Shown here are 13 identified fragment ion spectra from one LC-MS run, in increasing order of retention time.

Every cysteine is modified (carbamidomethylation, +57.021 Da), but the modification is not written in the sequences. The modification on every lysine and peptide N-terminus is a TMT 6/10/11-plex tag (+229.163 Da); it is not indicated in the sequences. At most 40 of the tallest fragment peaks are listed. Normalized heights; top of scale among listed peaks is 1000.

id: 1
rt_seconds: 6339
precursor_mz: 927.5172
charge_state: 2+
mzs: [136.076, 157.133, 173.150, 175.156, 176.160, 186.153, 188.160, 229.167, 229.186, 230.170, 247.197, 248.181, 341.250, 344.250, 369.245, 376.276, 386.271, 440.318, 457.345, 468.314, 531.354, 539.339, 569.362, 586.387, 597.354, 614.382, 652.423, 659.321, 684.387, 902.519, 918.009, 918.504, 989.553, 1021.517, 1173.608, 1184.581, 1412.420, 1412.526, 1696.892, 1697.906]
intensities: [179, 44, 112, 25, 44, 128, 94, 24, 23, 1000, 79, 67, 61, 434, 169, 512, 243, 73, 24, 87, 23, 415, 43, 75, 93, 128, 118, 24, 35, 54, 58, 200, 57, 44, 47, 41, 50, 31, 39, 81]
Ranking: {"RVESYSSYIYK via the M+1 peak": "99%"}
Theoretical neutral mass: 1852.0136 Da; Matched intensity: 66%; Cleavages seen: 7 of 10; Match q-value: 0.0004; Precursor neutral mass: 1853.020 Da (M+1 peak)
Explained peaks: 136.076: Y immonium | 230.170: tag ion | 376.276: y1 | 386.271: b1 | 457.345: a2 | 468.314: b2-NH3 | 539.339: y2 | 586.387: a3 | 597.354: b3-NH3 | 614.382: b3 | 652.423: y3 | 684.387: b4-NH3 | 902.519: y5 | 918.009: prec-H2O^2 | 918.504: prec-NH3^2 | 989.553: y6 | 1021.517: b7-NH3 | 1184.581: b8-NH3

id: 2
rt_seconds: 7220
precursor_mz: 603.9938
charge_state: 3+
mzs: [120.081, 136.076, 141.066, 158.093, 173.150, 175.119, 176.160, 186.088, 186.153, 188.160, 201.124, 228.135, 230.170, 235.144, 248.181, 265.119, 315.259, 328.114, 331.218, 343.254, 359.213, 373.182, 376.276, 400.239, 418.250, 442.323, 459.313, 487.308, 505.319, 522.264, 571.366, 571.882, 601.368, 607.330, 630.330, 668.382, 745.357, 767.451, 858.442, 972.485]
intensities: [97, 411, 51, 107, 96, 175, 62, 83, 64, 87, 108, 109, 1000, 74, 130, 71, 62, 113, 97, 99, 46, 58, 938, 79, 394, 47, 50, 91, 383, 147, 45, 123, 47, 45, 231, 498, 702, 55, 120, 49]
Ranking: {"TSPDDLNAVYEK": "99%"}
Theoretical neutral mass: 1808.9562 Da; Matched intensity: 75%; Cleavages seen: 10 of 11; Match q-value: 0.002; Precursor neutral mass: 1808.960 Da
Explained peaks: 136.076: Y immonium | 158.093: internal NA-CO | 186.088: internal NA | 228.135: internal LN | 230.170: tag ion | 328.114: internal PDD | 331.218: b1 | 376.276: y1 | 400.239: b2-H2O | 418.250: b2 | 487.308: a3 | 505.319: y2 | 630.330: b4 | 668.382: y3 | 745.357: b5 | 767.451: y4 | 858.442: b6 | 972.485: b7

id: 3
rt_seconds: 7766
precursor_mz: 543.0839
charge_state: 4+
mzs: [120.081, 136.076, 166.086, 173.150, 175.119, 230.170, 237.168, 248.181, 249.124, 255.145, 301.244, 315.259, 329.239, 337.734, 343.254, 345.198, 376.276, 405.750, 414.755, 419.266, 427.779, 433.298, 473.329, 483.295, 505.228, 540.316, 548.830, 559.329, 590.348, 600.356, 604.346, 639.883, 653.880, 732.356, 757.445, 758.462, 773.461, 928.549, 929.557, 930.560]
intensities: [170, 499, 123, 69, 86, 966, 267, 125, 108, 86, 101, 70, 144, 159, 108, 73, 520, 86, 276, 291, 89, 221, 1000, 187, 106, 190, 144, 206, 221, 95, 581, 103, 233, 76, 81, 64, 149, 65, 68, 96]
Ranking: {"SKYQNQVYLLPK via the M+1 peak": "99%"}
Theoretical neutral mass: 2167.2974 Da; Matched intensity: 59%; Cleavages seen: 8 of 11; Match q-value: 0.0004; Precursor neutral mass: 2168.306 Da (M+1 peak)
Explained peaks: 136.076: Y immonium | 230.170: tag ion | 237.168: y2^2 | 337.734: b2^2 | 376.276: y1 | 419.266: b3^2 | 473.329: y2 | 483.295: b4^2 | 540.316: b5^2 | 604.346: b6^2 | 653.880: b7^2

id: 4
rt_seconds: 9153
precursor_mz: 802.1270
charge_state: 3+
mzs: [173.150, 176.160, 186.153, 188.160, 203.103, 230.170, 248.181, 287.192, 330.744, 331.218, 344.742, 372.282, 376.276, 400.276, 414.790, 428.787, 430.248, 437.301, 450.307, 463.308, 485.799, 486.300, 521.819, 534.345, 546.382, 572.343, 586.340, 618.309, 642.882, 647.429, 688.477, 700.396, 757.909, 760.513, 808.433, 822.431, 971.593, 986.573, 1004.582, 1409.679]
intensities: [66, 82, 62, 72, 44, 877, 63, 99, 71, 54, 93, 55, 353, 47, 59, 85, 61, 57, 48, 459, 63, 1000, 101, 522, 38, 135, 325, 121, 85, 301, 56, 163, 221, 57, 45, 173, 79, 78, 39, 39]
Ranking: {"TKPADAELDDELLASK via the M+1 peak": "99%"}
Theoretical neutral mass: 2402.3513 Da; Matched intensity: 79%; Cleavages seen: 14 of 15; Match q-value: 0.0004; Precursor neutral mass: 2403.359 Da (M+1 peak)
Explained peaks: 230.170: tag ion | 331.218: b1 | 344.742: b2^2 | 376.276: y1 | 428.787: b4^2 | 463.308: y2 | 486.300: b5^2 | 521.819: b6^2 | 534.345: y3 | 586.340: b7^2 | 642.882: b8^2 | 647.429: y4 | 688.477: b2 | 700.396: b9^2 | 757.909: b10^2 | 760.513: y5 | 822.431: b11^2 | 971.593: b5 | 986.573: y7-H2O | 1004.582: y7

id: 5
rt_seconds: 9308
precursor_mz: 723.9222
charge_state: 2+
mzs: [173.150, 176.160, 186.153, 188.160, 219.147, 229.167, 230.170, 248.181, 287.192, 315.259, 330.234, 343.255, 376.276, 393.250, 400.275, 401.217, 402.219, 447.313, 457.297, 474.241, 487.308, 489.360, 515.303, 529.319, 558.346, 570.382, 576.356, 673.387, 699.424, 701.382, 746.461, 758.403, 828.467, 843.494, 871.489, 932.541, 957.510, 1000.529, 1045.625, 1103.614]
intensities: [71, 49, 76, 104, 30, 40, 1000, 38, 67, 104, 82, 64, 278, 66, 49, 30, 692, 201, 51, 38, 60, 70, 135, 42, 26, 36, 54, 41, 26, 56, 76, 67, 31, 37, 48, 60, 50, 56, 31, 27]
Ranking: {"GDIWGIEAK": "99%"}
Theoretical neutral mass: 1445.8284 Da; Matched intensity: 72%; Cleavages seen: 8 of 8; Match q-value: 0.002; Precursor neutral mass: 1445.830 Da
Explained peaks: 230.170: tag ion | 287.192: b1 | 376.276: y1 | 402.219: b2 | 447.313: y2 | 487.308: a3 | 515.303: b3 | 558.346: y3-H2O | 576.356: y3 | 673.387: a4 | 701.382: b4 | 746.461: y5 | 758.403: b5 | 843.494: a6 | 871.489: b6 | 932.541: y6 | 1000.529: b7 | 1045.625: y7

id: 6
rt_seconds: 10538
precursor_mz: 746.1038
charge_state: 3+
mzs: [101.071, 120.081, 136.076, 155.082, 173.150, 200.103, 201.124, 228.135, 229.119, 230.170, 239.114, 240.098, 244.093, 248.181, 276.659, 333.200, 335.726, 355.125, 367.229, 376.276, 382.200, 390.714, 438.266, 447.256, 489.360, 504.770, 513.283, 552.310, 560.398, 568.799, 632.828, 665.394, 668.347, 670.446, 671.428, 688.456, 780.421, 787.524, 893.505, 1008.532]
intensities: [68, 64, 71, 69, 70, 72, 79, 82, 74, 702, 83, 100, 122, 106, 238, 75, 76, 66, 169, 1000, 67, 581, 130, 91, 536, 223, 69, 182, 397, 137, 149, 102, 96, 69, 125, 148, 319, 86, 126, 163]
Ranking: {"HANLDLDQQALVQALK via the M+1 peak": "99%"}
Theoretical neutral mass: 2234.2789 Da; Matched intensity: 89%; Cleavages seen: 15 of 15; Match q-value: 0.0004; Precursor neutral mass: 2235.290 Da (M+1 peak)
Explained peaks: 101.071: Q immonium | 200.103: internal QA | 201.124: internal LD-CO | 228.135: internal NL | 229.119: internal LD | 230.170: tag ion | 244.093: internal DQ | 276.659: b3^2 | 333.200: b4^2 | 367.229: b1 | 376.276: y1 | 382.200: b5-NH3^2 | 390.714: b5^2 | 438.266: b2 | 447.256: b6^2 | 489.360: y2 | 504.770: b7^2 | 552.310: b3 | 560.398: y3 | 568.799: b8^2 | 632.828: b9^2 | 665.394: b4 | 668.347: b10^2 | 670.446: y4-H2O | 671.428: y4-NH3 | 688.456: y4 | 780.421: b5 | 787.524: y5 | 893.505: b6 | 1008.532: b7

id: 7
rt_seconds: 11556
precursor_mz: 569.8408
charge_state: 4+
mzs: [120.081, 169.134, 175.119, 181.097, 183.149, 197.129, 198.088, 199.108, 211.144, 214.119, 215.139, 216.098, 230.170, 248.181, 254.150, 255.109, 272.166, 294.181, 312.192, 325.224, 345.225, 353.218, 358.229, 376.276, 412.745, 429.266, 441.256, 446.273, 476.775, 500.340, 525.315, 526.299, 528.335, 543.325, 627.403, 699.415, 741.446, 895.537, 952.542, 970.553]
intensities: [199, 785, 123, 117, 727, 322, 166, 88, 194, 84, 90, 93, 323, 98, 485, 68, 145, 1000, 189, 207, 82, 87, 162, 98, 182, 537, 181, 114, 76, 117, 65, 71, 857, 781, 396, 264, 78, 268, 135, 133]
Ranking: {"GAAVVNTGAPITVPVGVPTLGR via the M+1 peak": "99%"}
Theoretical neutral mass: 2274.3263 Da; Matched intensity: 89%; Cleavages seen: 12 of 21; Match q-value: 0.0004; Precursor neutral mass: 2275.334 Da (M+1 peak)
Explained peaks: 169.134: internal VP-CO | 175.119: y1 | 181.097: internal PT-H2O | 183.149: internal PI-CO | 197.129: internal VP | 198.088: internal NT-H2O | 199.108: internal PT | 211.144: internal PI | 214.119: internal VN | 215.139: internal IT | 216.098: internal NT | 230.170: tag ion | 254.150: internal PVG | 272.166: y5^2 | 294.181: internal PIT-H2O | 312.192: internal PIT | 345.225: y3 | 353.218: internal VPVG | 358.229: b2 | 429.266: b3 | 446.273: y4 | 500.340: a4 | 525.315: y5-H2O | 526.299: y5-NH3 | 528.335: b4 | 543.325: y5 | 627.403: b5 | 699.415: y7 | 741.446: b6 | 895.537: y9 | 952.542: b9-H2O | 970.553: b9

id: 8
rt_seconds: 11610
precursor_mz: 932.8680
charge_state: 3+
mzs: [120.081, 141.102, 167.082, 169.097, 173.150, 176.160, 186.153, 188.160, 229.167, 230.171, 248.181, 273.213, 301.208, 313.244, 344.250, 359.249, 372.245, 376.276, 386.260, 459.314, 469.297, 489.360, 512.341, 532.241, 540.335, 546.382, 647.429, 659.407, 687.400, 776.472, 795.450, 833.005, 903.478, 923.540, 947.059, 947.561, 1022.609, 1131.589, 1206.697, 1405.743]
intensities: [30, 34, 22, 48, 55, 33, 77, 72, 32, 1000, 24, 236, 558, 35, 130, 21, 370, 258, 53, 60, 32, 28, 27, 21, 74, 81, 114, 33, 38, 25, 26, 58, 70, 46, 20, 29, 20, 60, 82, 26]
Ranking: {"AAPAFTDLDTKPSVFETGIK via the M+1 peak": "99%"}
Theoretical neutral mass: 2794.5725 Da; Matched intensity: 89%; Cleavages seen: 15 of 19; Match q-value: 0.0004; Precursor neutral mass: 2795.582 Da (M+1 peak)
Explained peaks: 120.081: F immonium | 141.102: internal AP-CO | 169.097: internal AP | 230.171: tag ion | 273.213: a1 | 301.208: b1 | 344.250: a2 | 359.249: y1-NH3 | 372.245: b2 | 376.276: y1 | 459.314: internal TK | 469.297: b3 | 489.360: y2 | 512.341: a4 | 532.241: internal PAFTD | 540.335: b4 | 546.382: y3 | 647.429: y4 | 659.407: a5 | 687.400: b5 | 776.472: y5 | 795.450: b11^2 | 833.005: y11^2 | 903.478: b7 | 923.540: y6 | 947.059: y13^2 | 947.561: y13^2+i | 1022.609: y7 | 1131.589: b9 | 1206.697: y9

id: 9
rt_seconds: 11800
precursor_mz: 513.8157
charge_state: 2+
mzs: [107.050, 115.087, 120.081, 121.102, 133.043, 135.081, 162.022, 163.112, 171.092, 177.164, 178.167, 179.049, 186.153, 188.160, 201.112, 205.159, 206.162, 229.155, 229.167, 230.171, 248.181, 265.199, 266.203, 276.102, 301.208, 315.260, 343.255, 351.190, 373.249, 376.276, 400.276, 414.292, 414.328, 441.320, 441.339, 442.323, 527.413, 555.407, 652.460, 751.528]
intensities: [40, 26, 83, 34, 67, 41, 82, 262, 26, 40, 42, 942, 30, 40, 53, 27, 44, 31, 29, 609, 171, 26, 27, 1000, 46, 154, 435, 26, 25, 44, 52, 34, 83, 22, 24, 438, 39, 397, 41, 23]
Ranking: {"LVLPVPC": "98%"}
Theoretical neutral mass: 1025.6146 Da; Matched intensity: 75%; Cleavages seen: 6 of 6; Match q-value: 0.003; Precursor neutral mass: 1025.617 Da
Explained peaks: 133.043: C(cam) immonium | 179.049: y1 | 230.171: tag ion | 276.102: y2 | 315.260: a1 | 343.255: b1 | 414.328: a2 | 442.323: b2 | 527.413: a3 | 555.407: b3 | 652.460: b4 | 751.528: b5

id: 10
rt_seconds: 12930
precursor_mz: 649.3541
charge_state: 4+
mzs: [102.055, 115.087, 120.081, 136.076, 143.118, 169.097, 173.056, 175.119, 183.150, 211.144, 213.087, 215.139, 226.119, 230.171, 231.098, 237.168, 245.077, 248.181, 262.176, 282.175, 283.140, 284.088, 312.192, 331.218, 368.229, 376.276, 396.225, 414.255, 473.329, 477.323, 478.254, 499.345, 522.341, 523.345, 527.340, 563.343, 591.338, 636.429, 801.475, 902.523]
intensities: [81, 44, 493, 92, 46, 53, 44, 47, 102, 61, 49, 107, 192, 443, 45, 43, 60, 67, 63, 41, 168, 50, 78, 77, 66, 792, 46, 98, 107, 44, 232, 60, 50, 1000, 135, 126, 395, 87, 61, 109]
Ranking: {"TM(+15.99)IPLTPQGIETEGDEIFK via the M+1 peak": "90%"}
Theoretical neutral mass: 2592.3763 Da; Matched intensity: 86%; Cleavages seen: 8 of 18; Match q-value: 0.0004; Precursor neutral mass: 2593.387 Da (M+1 peak)
Explained peaks: 102.055: E immonium | 120.081: F immonium | 173.056: internal GD | 183.150: internal IP-CO | 211.144: internal IP | 213.087: internal ET-H2O | 215.139: internal LT | 226.119: internal PQ | 230.171: tag ion | 231.098: internal ET | 245.077: internal DE | 262.176: y2^2 | 283.140: internal PQG | 312.192: internal PLT | 331.218: b1 | 376.276: y1 | 396.225: internal PQGI | 414.255: b2-CH4SO | 478.254: b2 | 523.345: y2 | 527.340: b3-CH4SO | 563.343: a3 | 591.338: b3 | 636.429: y3 | 801.475: b5 | 902.523: b6

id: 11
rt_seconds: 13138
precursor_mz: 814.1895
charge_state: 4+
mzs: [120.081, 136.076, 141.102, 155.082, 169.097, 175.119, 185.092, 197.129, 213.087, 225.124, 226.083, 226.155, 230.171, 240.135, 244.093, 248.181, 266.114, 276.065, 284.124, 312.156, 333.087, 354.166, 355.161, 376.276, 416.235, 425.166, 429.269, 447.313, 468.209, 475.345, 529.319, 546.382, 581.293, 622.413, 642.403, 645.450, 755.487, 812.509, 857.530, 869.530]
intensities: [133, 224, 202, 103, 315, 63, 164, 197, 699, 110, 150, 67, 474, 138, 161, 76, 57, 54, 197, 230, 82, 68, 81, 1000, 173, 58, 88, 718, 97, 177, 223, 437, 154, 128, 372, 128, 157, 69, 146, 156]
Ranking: {"GEILIGGPGVCDGYLVDPAAPDPDVVAK via the M+1 peak": "90%"}
Theoretical neutral mass: 3251.7154 Da; Matched intensity: 80%; Cleavages seen: 11 of 27; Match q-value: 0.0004; Precursor neutral mass: 3252.729 Da (M+1 peak)
Explained peaks: 136.076: Y immonium | 141.102: internal PA-CO | 155.082: internal GP | 169.097: internal PA | 185.092: internal DP-CO | 213.087: internal DP | 230.171: tag ion | 240.135: internal PAA | 276.065: internal CD | 284.124: internal DPA | 312.156: internal VDP | 333.087: internal CDG | 355.161: internal DPAA | 376.276: y1 | 416.235: b2 | 425.166: internal PDPD | 429.269: y6^2 | 447.313: y2 | 529.319: b3 | 546.382: y3 | 642.403: b4 | 645.450: y4 | 755.487: b5 | 812.509: b6 | 857.530: y6 | 869.530: b7

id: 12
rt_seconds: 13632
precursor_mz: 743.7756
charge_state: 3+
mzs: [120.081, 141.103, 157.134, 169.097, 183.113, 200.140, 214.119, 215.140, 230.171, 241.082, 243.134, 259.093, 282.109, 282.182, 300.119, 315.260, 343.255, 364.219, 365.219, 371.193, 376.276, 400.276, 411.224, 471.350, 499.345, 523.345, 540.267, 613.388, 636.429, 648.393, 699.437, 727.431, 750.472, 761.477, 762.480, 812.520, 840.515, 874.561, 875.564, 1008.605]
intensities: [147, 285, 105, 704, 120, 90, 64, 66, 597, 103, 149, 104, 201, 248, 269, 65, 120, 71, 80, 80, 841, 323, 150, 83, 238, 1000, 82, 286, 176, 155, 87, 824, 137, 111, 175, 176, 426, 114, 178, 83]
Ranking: {"LGVNNIPAIEEVNLFK via the M+1 peak": "99%"}
Theoretical neutral mass: 2227.2982 Da; Matched intensity: 81%; Cleavages seen: 11 of 15; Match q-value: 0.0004; Precursor neutral mass: 2228.305 Da (M+1 peak)
Explained peaks: 120.081: F immonium | 141.103: internal PA-CO | 169.097: internal PA | 214.119: internal VN | 215.140: internal IE-CO | 230.171: tag ion | 241.082: internal EE-H2O | 243.134: internal IE | 259.093: internal EE | 282.182: internal IPA | 315.260: a1 | 343.255: b1 | 376.276: y1 | 400.276: b2 | 411.224: internal PAIE | 471.350: a3 | 499.345: b3 | 523.345: y2 | 540.267: internal PAIEE | 613.388: b4 | 636.429: y3 | 699.437: a5 | 727.431: b5 | 750.472: y4 | 812.520: a6 | 840.515: b6 | 1008.605: b8

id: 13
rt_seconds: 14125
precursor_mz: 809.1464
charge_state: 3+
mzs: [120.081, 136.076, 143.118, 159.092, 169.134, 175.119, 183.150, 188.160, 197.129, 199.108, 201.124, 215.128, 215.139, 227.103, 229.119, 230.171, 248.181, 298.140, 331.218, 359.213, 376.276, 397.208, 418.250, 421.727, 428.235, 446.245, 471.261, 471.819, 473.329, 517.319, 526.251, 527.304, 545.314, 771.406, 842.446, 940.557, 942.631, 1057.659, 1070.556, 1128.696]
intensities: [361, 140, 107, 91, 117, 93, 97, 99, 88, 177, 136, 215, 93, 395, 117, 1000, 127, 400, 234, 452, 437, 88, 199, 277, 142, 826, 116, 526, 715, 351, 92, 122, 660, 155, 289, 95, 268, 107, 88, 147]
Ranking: {"ESVPEAVELLADTVLRPK via the M+1 peak": "99%"}
Theoretical neutral mass: 2423.4041 Da; Matched intensity: 82%; Cleavages seen: 11 of 17; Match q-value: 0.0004; Precursor neutral mass: 2424.417 Da (M+1 peak)
Explained peaks: 169.134: internal VP-CO | 197.129: internal VP | 199.108: internal PE-CO | 201.124: internal TV | 227.103: internal PE | 229.119: internal VE | 230.171: tag ion | 298.140: internal PEA | 331.218: a1 | 359.213: b1 | 376.276: y1 | 397.208: internal VPEA | 418.250: a2 | 428.235: b2-H2O | 446.245: b2 | 471.819: y6^2 | 473.329: y2 | 517.319: a3 | 526.251: internal PEAVE | 527.304: b3-H2O | 545.314: b3 | 771.406: b5 | 842.446: b6 | 940.557: y15^2 | 942.631: y6 | 1057.659: y7 | 1070.556: b8 | 1128.696: y8

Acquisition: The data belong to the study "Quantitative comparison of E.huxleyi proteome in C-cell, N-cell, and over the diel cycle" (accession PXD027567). Source organism: Emiliania huxleyi. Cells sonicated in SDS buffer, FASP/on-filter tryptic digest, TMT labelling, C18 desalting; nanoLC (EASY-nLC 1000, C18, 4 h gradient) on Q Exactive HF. Proteins were subjected to digestion with trypsin. Peptides were fragmented with HCD and the spectra were recorded on Q Exactive HF.